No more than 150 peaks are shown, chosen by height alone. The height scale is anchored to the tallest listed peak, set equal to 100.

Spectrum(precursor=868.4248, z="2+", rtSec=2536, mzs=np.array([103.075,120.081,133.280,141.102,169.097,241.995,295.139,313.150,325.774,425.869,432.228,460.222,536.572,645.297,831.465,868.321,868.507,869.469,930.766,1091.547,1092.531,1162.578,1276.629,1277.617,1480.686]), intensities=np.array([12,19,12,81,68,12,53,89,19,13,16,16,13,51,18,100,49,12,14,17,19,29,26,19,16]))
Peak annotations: 313.15 (b4) | 141.10 (a2) | 169.10 (b2) | 295.14 (b4-18) | 645.30 (b7) | 1162.58 (y10) | 1276.63 (y11) | 120.08 (imm. F) | 831.47 (y7) | 1091.55 (y9) | 460.22 (b5)
Hits:
- [Delta:H(2)C(2)]-AASGFNAMEDAQTLRK	40%
- anything else	60%
Observed mass: 1734.835 Da

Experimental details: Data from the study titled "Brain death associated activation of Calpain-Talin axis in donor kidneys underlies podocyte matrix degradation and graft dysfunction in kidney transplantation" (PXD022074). Organism: Homo sapiens. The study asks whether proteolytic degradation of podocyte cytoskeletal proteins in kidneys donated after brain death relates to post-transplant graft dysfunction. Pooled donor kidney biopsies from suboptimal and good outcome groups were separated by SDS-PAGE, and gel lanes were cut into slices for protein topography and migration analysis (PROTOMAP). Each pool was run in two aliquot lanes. The sample: run type: fraction series; material: kidney cortex biopsy, pooled; fraction: gel slice 17. Protease: trypsin. Acquisition instrument: Q Exactive HF.